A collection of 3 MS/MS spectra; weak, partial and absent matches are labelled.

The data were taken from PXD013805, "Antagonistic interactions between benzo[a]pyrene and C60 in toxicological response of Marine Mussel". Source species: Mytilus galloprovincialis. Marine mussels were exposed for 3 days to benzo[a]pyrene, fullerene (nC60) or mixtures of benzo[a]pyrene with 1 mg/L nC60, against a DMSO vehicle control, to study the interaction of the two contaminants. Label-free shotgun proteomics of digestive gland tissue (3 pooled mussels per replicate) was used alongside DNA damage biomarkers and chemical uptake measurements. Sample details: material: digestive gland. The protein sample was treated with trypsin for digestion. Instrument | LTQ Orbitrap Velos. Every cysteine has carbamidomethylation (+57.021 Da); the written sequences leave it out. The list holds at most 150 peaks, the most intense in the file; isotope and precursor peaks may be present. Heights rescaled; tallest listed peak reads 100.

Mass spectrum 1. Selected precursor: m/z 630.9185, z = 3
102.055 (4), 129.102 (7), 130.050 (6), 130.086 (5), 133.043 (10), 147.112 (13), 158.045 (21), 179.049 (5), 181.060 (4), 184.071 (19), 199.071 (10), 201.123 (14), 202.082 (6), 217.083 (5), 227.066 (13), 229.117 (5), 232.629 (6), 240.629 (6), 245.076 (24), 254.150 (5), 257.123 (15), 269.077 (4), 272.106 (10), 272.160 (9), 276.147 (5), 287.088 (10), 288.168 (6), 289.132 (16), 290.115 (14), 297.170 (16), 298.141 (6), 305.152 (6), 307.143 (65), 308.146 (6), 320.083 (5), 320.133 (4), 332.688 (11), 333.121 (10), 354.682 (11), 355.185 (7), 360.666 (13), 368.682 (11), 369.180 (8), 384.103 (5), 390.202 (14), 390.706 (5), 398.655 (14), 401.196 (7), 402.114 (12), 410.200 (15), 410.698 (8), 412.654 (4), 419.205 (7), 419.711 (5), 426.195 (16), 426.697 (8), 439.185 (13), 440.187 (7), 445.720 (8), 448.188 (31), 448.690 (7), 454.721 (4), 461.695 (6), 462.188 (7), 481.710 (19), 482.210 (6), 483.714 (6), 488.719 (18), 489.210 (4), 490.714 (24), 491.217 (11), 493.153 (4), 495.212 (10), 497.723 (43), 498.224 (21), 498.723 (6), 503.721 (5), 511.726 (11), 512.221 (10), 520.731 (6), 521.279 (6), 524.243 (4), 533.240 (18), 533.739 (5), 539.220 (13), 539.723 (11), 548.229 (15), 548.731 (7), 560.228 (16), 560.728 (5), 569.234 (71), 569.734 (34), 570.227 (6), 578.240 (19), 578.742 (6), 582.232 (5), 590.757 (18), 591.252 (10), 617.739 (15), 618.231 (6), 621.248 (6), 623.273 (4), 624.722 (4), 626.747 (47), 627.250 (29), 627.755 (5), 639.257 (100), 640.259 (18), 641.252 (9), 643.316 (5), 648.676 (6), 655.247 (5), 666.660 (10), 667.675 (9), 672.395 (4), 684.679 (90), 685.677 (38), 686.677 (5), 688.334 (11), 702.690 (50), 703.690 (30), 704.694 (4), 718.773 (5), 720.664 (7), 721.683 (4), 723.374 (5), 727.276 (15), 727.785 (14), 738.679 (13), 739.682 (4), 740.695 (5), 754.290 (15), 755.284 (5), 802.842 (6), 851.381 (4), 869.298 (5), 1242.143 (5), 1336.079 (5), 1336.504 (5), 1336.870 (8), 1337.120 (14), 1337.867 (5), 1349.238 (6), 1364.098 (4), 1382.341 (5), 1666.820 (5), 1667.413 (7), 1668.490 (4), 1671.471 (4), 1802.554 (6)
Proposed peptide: unknown

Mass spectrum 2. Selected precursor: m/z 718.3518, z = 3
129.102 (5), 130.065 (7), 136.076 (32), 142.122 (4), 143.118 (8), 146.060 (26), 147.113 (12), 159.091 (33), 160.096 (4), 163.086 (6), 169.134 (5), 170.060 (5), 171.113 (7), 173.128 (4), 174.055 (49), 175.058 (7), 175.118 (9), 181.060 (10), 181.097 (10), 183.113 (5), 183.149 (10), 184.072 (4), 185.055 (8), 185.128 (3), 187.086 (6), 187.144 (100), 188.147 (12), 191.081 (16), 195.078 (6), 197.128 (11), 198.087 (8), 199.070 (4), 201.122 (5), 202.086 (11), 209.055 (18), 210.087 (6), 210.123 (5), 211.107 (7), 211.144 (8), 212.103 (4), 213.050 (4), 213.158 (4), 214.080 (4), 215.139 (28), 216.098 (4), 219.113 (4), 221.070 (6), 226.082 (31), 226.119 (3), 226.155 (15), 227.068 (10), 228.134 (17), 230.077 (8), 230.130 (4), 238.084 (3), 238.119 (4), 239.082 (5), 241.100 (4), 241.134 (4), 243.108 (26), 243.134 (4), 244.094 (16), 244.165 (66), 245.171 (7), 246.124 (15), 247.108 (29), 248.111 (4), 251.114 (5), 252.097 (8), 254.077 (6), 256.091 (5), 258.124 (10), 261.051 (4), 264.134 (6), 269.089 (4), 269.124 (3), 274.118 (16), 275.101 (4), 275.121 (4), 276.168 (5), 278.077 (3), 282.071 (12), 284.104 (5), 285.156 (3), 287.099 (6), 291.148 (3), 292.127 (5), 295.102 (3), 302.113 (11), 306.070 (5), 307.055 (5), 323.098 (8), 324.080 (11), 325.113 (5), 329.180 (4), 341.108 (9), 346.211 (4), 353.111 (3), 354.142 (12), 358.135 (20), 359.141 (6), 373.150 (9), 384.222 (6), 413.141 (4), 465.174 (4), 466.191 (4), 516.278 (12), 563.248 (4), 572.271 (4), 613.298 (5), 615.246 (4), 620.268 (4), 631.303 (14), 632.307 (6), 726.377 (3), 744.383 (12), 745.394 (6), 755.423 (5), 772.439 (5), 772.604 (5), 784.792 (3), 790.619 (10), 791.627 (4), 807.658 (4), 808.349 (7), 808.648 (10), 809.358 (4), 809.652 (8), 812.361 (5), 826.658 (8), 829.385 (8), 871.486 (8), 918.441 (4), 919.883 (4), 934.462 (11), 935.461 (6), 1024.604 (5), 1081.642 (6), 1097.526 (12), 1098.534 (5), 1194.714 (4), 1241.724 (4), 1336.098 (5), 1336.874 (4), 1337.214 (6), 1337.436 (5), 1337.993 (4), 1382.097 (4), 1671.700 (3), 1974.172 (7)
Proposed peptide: unassigned

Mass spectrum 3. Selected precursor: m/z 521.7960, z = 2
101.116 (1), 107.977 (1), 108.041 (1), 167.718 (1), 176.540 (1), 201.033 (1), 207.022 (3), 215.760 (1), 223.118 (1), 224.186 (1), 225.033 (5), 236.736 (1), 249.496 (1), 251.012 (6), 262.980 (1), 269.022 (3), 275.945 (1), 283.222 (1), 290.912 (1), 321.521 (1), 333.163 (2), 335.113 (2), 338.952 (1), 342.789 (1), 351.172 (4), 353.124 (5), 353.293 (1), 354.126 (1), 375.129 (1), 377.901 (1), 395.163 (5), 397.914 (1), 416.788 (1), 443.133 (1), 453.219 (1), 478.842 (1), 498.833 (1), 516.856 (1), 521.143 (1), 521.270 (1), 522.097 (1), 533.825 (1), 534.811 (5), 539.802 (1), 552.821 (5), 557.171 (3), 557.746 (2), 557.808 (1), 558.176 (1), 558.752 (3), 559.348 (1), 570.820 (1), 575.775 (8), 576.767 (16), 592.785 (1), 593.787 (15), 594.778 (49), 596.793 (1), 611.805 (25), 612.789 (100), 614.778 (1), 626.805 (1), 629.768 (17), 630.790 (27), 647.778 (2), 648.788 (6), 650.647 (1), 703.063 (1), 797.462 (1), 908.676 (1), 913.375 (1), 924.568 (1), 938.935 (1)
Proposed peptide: no confident match